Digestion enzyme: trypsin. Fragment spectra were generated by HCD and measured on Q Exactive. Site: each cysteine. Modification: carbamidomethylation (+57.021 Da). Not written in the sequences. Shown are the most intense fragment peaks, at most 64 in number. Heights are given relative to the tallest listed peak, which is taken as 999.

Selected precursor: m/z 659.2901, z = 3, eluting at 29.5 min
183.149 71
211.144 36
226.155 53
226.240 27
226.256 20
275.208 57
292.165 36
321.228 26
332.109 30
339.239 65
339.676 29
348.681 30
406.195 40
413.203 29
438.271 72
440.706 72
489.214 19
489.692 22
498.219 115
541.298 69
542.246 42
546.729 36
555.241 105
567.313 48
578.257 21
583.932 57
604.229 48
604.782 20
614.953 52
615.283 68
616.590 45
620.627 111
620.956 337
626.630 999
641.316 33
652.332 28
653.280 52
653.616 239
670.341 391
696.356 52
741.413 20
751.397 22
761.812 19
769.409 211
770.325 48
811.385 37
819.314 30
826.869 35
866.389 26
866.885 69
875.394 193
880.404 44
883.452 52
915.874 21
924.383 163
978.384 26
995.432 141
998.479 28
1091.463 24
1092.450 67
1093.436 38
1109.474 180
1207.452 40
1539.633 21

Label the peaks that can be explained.
y(2) 275.21, y(3) 438.27, y(4) 567.31, y(5) 696.36, y(5)^2 348.68, y(6) 811.39, y(6)^2 406.20, y(7) 978.38, y(7)^2 489.69, y(9) 1207.45, y(9)^2 604.23, y(13)^2 819.31, y(15)^2 924.38, y(15)^3 616.59, b(2) 226.16, b(3) 339.24, b(5) 541.30, b(6) 670.34, b(7) 769.41, b(8) 883.45, b(9) 998.48, y(5)-18^2 339.68, y(7)-98 880.40, y(7)-98^2 440.71, y(8)-98 995.43, y(8)-98^2 498.22, y(9)-98 1109.47, y(9)-98^2 555.24, y(13)-98 1539.63, y(13)-98^2 770.33, y(14)-98^2 826.87, y(15)-98^2 875.39, y(15)-17^2 915.87, b(3)-18 321.23, b(6)-18 652.33, b(7)-18 751.40, b(15)-98^2 866.39, a(7) 741.41, prec-98^3 626.63, prec-18^3 653.28, prec-17^3 653.62, PI-28 internal 183.15, PI internal 211.14, YK internal 292.17, SDE internal 332.11, PISD internal 413.20, PISDE internal 542.25, PISDEV internal 641.32

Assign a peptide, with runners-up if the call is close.
- KPISDEVNDS(ph)DEEYKK, probability 0.99